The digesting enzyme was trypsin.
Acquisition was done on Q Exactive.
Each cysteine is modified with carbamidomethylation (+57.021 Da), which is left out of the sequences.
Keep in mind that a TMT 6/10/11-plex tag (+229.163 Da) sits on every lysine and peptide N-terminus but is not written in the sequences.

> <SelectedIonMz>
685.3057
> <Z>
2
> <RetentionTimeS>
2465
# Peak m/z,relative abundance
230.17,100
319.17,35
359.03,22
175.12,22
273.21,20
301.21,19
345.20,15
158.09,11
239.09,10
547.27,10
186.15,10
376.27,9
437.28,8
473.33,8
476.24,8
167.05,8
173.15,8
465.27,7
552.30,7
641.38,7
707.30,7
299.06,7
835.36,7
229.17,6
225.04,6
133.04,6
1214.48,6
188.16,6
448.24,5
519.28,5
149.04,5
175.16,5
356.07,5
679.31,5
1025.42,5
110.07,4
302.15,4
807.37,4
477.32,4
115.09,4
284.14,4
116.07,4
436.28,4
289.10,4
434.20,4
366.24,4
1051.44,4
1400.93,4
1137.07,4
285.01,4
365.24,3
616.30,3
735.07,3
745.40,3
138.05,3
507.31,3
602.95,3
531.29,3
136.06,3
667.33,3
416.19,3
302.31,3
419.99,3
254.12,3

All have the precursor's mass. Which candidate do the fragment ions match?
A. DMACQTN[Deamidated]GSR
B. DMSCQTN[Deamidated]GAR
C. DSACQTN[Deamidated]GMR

Chosen: A (DMACQTN[Deamidated]GSR). Series b and y, matched ions: 10 for A, 4 for B and 4 for C.

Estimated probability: 0.99
Fragment annotation:
  133.04 C(cam) immonium
  158.09 y1-NH3
  175.12 y1
  230.17 tag ion
  302.15 y3-NH3
  319.17 y3
  345.20 b1
  416.19 y4-H2O
  434.20 y4
  448.24 a2
  476.24 b2
  519.28 a3
  547.27 b3
  679.31 a4
  707.30 b4
  807.37 a5
  835.36 b5
  1025.42 y9
  1051.44 b7